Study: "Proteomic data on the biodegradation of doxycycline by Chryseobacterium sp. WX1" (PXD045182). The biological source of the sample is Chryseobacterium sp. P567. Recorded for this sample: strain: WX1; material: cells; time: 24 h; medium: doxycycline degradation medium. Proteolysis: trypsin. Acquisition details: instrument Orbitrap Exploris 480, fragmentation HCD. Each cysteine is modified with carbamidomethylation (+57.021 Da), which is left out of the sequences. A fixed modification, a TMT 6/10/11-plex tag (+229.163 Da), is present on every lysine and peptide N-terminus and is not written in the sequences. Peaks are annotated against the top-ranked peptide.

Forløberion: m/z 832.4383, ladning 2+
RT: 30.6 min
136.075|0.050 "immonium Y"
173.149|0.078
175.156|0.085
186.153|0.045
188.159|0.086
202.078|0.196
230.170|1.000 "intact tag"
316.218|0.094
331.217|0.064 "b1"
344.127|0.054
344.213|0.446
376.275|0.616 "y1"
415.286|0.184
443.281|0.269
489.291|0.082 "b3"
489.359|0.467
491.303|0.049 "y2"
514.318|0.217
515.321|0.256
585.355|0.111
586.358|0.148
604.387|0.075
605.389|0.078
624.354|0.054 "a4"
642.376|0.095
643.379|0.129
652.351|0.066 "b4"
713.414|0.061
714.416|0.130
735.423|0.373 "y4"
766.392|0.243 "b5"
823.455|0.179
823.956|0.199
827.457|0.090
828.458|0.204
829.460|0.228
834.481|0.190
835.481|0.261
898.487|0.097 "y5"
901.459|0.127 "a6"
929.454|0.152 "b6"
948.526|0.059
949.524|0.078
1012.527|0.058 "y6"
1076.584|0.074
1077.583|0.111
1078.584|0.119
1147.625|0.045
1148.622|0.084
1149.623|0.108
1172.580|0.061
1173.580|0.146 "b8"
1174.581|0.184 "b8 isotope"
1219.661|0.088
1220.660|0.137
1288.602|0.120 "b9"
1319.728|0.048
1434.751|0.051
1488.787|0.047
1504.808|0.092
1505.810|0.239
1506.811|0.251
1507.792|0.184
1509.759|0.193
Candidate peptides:
* TGTYNYPFDK: 99%
Calculated mass: 1662.8659 Da | Cleavages seen: 7 of 9 | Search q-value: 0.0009 | Protein match: Leucyl aminopeptidase family protein (EU348_07515, A0A411DL26) | Location: 111-120